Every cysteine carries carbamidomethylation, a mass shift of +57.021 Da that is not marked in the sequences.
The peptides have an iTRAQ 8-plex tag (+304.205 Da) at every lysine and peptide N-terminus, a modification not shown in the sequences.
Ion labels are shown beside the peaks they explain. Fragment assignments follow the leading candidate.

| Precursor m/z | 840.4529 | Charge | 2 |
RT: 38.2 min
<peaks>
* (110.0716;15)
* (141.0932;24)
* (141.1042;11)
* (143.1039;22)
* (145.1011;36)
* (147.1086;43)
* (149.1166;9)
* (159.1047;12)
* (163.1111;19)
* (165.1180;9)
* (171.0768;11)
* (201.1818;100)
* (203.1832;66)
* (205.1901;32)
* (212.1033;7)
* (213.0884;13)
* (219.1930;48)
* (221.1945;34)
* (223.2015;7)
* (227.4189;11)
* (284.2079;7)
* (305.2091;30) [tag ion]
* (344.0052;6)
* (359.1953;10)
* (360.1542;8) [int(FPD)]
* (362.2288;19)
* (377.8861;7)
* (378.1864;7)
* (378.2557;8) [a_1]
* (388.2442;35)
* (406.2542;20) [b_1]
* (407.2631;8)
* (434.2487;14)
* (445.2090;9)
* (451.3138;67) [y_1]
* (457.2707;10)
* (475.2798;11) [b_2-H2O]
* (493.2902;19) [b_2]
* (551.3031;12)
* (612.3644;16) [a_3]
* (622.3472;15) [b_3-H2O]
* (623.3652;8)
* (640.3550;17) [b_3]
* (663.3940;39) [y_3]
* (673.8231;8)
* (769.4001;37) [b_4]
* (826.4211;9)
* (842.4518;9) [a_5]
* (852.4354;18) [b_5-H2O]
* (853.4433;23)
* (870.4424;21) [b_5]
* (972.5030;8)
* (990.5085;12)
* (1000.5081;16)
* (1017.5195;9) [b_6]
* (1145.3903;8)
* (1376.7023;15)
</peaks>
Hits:
* TSFETFPDK: almost certain
Error: -6.8 ppm | Share of listed intensity explained: 31% | Measured neutral mass: 1678.891 Da | Order not fixed by the main ion series: P7-D8

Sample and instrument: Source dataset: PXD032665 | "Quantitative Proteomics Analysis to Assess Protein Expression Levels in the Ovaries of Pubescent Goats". The sample was prepared from Capra hircus. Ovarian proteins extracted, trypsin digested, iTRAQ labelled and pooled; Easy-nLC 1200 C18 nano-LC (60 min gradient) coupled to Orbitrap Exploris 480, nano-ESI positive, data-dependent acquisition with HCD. Experimental condition: strain: Anhui white goat; material: ovary; itraq mix: prepubertal and pubertal ovaries. Protein cleavage by trypsin.